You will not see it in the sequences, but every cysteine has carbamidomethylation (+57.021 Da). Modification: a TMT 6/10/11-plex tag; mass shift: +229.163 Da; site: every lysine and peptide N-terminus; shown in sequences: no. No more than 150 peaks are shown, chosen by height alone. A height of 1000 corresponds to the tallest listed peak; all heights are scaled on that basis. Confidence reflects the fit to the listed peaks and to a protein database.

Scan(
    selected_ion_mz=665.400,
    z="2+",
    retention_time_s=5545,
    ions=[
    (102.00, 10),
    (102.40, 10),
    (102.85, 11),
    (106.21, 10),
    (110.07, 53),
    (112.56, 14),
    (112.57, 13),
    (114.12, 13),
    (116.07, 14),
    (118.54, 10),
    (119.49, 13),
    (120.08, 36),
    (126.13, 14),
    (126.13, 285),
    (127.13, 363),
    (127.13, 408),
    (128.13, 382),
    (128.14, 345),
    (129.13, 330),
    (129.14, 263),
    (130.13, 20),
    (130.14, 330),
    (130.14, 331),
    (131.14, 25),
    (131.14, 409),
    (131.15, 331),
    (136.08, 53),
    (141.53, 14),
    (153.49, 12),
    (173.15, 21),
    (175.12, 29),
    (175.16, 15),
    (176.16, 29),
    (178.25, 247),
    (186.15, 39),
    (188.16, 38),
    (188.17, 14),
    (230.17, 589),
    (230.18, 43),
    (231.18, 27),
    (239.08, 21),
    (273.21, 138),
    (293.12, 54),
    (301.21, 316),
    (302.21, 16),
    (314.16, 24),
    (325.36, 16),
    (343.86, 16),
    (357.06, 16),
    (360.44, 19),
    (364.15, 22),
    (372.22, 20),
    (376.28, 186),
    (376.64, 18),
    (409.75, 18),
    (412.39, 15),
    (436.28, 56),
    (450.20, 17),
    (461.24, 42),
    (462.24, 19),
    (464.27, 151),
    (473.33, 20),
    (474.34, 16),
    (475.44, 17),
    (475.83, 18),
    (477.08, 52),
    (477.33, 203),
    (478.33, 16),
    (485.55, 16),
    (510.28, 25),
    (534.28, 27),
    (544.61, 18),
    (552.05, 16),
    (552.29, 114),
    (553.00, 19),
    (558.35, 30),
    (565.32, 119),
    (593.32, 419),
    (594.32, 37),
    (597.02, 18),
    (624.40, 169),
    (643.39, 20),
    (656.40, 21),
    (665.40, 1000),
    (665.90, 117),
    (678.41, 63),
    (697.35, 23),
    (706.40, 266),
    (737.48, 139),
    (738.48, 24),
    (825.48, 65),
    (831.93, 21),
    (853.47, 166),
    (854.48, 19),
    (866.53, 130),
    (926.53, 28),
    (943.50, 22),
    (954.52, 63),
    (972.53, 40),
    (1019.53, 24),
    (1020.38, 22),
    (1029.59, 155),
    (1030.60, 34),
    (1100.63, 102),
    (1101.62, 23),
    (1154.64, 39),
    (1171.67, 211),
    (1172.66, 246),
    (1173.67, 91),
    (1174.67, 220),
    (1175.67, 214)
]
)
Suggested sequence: AYELFTK (confidence 99%)
Modifications: only the fixed ones
Monoisotopic mass: 1328.7746 Da
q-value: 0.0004
Protein match: ATP-dependent endonuclease of the OLD family-like protein (Dhaf_4449, B8FVQ2)
Residues whose order the peaks leave open: none
Assigned peaks:
- 665.40: p++
- 230.17: whole tag
- 593.32: b3
- 131.14: reporter
- 127.13: reporter
- 128.13: reporter
- 127.13: reporter
- 128.14: reporter
- 131.15: reporter
- 130.14: reporter
- 129.13: reporter
- 130.14: reporter
- 301.21: b1
- 126.13: reporter
- 706.40: b4
- 129.14: reporter
- 477.33: y2
- 376.28: y1
- 624.40: y3
- 853.47: b5
- 1029.59: y6
- 464.27: b2
- 737.48: y4
- 273.21: a1
- 866.53: y5
- 565.32: a3
- 665.90: p++ M+1
- 825.48: a5
- 678.41: a4
- 954.52: b6
- 436.28: a2
- 293.12: internal-YE
- 136.08: immonium Y
- 594.32: b3 M+1
- 120.08: immonium F
- 1030.60: y6 M+1
- 926.53: a6
- 231.18: whole tag M+1
- 131.14: reporter
- 738.48: y4 M+1
- 656.40: p-H2O++
- 130.13: reporter
- 854.48: b5 M+1
- 302.21: b1 M+1
- 478.33: y2 M+1
- 126.13: reporter

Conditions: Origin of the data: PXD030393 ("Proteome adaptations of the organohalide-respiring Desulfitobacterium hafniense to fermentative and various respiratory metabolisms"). This sample is of Desulfitobacterium hafniense DCB-2 origin. The sample: strain: DCB-2; material: cells; extract: OFF-Gel peptide fraction; fraction: 04. For digestion, trypsin was used. Instrument = Orbitrap Fusion Lumos; fragmentation = HCD.